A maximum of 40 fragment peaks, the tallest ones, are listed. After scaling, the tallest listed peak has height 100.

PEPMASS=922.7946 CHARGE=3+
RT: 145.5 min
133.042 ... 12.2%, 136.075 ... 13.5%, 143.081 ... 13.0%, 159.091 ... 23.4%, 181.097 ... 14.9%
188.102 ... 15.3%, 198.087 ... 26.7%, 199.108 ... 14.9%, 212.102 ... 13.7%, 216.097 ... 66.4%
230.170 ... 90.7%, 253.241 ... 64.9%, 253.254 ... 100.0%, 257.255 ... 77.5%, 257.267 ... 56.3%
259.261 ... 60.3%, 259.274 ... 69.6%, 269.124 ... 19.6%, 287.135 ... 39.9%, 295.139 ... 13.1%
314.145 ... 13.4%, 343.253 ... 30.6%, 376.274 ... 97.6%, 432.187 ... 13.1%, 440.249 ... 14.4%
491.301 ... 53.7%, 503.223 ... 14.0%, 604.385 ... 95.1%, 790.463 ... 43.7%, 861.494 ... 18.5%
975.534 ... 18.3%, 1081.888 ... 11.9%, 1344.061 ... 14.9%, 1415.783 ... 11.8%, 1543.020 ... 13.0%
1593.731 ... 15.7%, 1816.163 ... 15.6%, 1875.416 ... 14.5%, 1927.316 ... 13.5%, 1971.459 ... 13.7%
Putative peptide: NTAASFSGAAC(cam)TVNPTLQNAWLDK(tmt) [0.90]
Elemental formula: C117[13C]4H189N32[15N]O39S | Explained intensity: 49% | Cleavages seen: 8 of 23 | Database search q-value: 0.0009 | From protein: Tetraspanin-18 (MGAL_10B049600, A0A8B6H2G9) | Protein positions: 203-226 | Species: Mytilus galloprovincialis | Observed mass: 2765.362 Da | Residues whose order the peaks leave open: N1-T2, A4-Q18
Marked peaks: y1 (376.274) | y3 (604.385) | cleaved tag (230.170) | b2 (216.097) | y2 (491.301) | y4 (790.463) | b3 (287.135) | b2-H2O (198.087) | Imm-W (159.091) | b3-H2O (269.124) | y5 (861.494) | y6 (975.534) | a2 (188.102) | internal PTLQ (440.249) | internal QNA (314.145) | internal AC(cam)TV (432.187) | Imm-C(cam) (133.042)

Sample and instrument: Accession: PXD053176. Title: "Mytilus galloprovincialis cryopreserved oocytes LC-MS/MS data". The origin of the sample is Mytilus galloprovincialis. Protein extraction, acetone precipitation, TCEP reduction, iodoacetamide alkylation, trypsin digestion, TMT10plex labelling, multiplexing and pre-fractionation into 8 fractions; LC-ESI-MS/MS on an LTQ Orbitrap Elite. Sample details: material: oocytes; multiplexed conditions: seawater control, DMSO 1.5 M, ethylene glycol 1.5 M, each cryoprotectant with flash freezing or monitored slow freezing; fraction: 5. The digestion used trypsin. The instrument in this experiment was LTQ Orbitrap Elite.